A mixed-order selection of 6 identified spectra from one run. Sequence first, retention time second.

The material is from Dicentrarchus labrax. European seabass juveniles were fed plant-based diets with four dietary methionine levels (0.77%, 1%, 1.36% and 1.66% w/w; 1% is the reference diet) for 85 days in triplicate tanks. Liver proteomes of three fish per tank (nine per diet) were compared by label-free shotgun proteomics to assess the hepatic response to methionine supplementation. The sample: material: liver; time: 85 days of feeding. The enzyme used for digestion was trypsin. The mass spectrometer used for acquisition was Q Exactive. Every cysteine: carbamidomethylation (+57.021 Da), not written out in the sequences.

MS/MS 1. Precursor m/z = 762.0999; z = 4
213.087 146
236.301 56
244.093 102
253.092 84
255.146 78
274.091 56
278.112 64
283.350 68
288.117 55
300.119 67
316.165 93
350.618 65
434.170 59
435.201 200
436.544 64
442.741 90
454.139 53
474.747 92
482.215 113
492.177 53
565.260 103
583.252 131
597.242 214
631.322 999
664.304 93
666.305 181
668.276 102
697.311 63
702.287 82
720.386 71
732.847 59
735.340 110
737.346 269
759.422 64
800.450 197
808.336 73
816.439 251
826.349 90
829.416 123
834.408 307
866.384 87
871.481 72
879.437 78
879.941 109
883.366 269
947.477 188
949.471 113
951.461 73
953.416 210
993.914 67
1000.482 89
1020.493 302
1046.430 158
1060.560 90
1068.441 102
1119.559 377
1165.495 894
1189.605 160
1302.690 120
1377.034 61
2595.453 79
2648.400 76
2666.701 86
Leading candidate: ASWHDASAGYNETDTHLEIMGKPVMER - near certain, 99%
Explained peaks:
ion	m/z
y3+	435.201
y5+	631.322
y5++	316.165
y6+	759.422
y7+	816.439
y8+	947.477
y9+	1060.560
y10+	1189.605
y11+	1302.690
y17++	1000.482
b4+	482.215
b5+	597.242
b6+	668.276
b8+	826.349
b9+	883.366
b10+	1046.430
b8-H2O+	808.336
RT: 75.2 min

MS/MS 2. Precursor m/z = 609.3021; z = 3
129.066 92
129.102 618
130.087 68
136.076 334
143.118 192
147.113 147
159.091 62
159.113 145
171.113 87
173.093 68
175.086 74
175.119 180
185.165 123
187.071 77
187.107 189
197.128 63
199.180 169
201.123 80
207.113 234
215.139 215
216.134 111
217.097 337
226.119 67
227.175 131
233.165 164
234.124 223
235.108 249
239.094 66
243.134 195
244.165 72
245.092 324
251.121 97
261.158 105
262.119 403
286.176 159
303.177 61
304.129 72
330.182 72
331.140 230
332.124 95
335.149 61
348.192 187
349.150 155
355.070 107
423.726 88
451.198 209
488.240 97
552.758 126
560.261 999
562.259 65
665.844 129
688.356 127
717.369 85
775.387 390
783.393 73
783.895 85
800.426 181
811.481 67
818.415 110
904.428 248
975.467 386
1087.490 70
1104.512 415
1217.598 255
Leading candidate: FNSFILEAESKPQCR - near certain, 99%
Explained peaks:
ion	m/z
y1+	175.119
y2+	335.149
y4+	560.261
y5+	688.356
y6+	775.387
y7+	904.428
y8+	975.467
y8++	488.240
y9+	1104.512
y9++	552.758
y10+	1217.598
y11++	665.844
b2+	262.119
b3+	349.150
y9-NH3+	1087.490
b2-NH3+	245.092
b3-H2O+	331.140
b3-NH3+	332.124
a2+	234.124
internal-IL-CO	199.180
internal-SF-CO	207.113
internal-LE-CO	215.139
internal-SK	216.134
internal-SF-H2O	217.097
internal-PQ	226.119
internal-IL	227.175
internal-FI-CO	233.165
internal-SF	235.108
internal-LE	243.134
internal-FI	261.158
internal-SFI-H2O	330.182
internal-SFI	348.192
RT: 68.9 min

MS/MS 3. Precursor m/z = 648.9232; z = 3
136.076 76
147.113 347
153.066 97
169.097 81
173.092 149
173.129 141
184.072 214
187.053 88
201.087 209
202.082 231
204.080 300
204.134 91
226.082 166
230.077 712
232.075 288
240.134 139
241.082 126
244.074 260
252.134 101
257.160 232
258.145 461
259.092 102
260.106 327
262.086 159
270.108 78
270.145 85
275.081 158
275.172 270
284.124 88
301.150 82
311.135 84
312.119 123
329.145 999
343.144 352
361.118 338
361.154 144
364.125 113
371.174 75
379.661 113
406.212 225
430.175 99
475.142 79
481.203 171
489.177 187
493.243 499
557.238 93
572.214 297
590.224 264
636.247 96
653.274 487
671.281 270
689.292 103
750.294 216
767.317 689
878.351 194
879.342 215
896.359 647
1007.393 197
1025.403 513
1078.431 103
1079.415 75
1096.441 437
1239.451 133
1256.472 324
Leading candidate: NDVCTVCAEENCSMQK - near certain, 99%
Explained peaks:
ion	m/z
y1+	147.113
y2+	275.172
y3+	406.212
y4+	493.243
y5+	653.274
y6+	767.317
y7+	896.359
y8+	1025.403
y9+	1096.441
y10+	1256.472
b2+	230.077
b3+	329.145
b4+	489.177
b5+	590.224
b6+	689.292
y2-H2O+	257.160
y2-NH3+	258.145
y5-NH3+	636.247
y6-NH3+	750.294
y7-H2O+	878.351
y8-H2O+	1007.393
y9-H2O+	1078.431
y9-NH3+	1079.415
y10-NH3+	1239.451
b3-H2O+	311.135
b3-NH3+	312.119
b5-H2O+	572.214
b6-H2O+	671.281
a2+	202.082
a3+	301.150
internal-AE-CO	173.092
internal-AE	201.087
internal-CA-CO	204.080
internal-CA	232.075
internal-EE-H2O	241.082
internal-CT-H2O	244.074
internal-EE	259.092
internal-VC	260.106
internal-CT	262.086
internal-NC	275.081
internal-VCT-H2O	343.144
internal-CAE	361.118
internal-VCT	361.154
RT: 37.1 min

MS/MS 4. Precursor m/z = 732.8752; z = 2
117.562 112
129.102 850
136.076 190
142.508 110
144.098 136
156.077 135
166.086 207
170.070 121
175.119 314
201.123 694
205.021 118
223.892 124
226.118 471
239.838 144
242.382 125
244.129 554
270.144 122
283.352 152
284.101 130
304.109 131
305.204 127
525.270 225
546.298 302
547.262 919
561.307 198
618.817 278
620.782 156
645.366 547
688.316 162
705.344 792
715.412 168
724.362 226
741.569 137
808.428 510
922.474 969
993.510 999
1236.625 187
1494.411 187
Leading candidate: DIDKANYVSNGLR - near certain, 99%
Explained peaks:
ion	m/z
y1+	175.119
y5+	546.298
y6+	645.366
y7+	808.428
y8+	922.474
y9+	993.510
y10++	561.307
y11+	1236.625
y11++	618.817
b5-H2O+	525.270
a2+	201.123
parent-NH3++	724.362
internal-DK	244.129
immonium Y	136.076
RT: 43.6 min

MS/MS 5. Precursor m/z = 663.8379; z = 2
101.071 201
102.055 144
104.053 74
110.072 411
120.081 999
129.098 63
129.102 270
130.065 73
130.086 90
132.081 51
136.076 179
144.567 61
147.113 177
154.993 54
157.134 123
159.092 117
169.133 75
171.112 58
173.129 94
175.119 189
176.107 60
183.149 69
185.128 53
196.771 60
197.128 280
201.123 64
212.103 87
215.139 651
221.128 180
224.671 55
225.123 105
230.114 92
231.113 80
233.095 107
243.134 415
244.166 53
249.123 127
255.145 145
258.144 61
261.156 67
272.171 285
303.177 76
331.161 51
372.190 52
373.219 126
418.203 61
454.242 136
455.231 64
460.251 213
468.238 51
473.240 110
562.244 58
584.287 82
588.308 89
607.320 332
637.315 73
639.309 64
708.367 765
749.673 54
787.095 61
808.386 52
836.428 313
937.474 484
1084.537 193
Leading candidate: ELFTQTFSTPR - near certain, 99%
Explained peaks:
ion	m/z
y1+	175.119
y2+	272.171
y3+	373.219
y4+	460.251
y5+	607.320
y6+	708.367
y7+	836.428
y8+	937.474
y9+	1084.537
b2+	243.134
y2-NH3+	255.145
b2-H2O+	225.123
b3-H2O+	372.190
b4-H2O+	473.240
a1+	102.055
a2+	215.139
internal-TQ-H2O	212.103
internal-FT-CO	221.128
internal-TQ	230.114
internal-FT-H2O	231.113
internal-FT	249.123
internal-TQT	331.161
immonium Q	101.071
immonium F	120.081
RT: 82.6 min

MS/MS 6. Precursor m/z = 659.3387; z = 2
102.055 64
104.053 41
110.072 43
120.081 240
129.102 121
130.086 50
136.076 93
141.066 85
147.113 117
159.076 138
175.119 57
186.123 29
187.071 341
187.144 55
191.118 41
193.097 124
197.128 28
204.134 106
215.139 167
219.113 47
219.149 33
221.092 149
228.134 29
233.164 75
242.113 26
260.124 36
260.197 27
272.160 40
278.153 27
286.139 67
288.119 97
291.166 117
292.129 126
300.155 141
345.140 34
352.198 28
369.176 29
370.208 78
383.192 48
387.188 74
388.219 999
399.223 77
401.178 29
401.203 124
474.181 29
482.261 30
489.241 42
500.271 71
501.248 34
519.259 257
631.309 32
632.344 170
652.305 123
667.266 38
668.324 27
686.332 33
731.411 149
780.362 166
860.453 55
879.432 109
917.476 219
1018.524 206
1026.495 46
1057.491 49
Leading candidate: GEITGEVLMPSGK - near certain, 99%
Explained peaks:
ion	m/z
y1+	147.113
y2+	204.134
y3+	291.166
y4+	388.219
y5+	519.259
y6+	632.344
y7+	731.411
y8+	860.453
y9+	917.476
y10+	1018.524
b2+	187.071
b3+	300.155
b4+	401.203
b7+	686.332
y1-H2O+	129.102
y1-NH3+	130.086
y2-H2O+	186.123
y4-H2O+	370.208
y5-H2O+	501.248
b4-H2O+	383.192
b7-H2O+	668.324
a2+	159.076
a3+	272.160
internal-IT-CO	187.144
internal-IT-H2O	197.128
internal-IT	215.139
internal-PSG	242.113
internal-GEV	286.139
internal-TGE	288.119
internal-TGEV	387.188
internal-GEVL	399.223
immonium E	102.055
immonium M	104.053
RT: 67.4 min